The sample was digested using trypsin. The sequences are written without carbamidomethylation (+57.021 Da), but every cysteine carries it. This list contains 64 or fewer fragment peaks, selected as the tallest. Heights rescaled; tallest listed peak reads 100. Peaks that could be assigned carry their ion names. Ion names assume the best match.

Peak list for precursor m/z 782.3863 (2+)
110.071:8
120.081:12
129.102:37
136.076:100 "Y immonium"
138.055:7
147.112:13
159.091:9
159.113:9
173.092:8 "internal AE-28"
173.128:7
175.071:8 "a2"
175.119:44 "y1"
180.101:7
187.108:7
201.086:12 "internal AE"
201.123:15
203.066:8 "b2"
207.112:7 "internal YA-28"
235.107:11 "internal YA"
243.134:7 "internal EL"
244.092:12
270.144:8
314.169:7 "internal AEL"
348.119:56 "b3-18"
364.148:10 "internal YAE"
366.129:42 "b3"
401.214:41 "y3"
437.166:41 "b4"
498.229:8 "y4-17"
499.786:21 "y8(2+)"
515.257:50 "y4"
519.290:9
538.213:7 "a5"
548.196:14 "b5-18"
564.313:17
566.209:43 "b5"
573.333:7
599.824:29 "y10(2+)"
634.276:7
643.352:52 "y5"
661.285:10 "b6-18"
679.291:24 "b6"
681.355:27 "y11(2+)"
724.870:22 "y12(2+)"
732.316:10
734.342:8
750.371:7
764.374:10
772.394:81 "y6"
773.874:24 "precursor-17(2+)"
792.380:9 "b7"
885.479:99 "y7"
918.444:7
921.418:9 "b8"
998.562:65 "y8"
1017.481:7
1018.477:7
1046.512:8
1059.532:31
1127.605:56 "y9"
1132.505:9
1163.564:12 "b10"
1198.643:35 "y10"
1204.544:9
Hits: {"DSYAELLEKNPER": "99%"}
Modified residues: none | Calculated monoisotopic mass: 1562.7577 Da | Explained intensity: 78% | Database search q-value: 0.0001 | Measured neutral mass: 1562.758 Da